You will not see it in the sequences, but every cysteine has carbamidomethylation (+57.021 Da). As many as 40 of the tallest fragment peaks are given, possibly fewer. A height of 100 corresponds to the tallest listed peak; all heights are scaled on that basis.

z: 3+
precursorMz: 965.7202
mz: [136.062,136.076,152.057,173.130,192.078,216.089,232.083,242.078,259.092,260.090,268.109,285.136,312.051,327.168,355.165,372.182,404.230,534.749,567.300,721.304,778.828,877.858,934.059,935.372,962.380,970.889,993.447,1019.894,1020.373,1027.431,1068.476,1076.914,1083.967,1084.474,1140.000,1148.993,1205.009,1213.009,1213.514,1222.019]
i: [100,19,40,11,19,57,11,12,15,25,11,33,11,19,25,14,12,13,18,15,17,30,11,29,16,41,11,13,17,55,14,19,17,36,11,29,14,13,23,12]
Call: not identified
Measured neutral mass: 2894.139 Da

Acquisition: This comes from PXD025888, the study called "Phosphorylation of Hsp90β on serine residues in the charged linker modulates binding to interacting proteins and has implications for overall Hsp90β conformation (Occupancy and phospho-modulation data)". Organism: Homo sapiens. Which instrument? Orbitrap Fusion.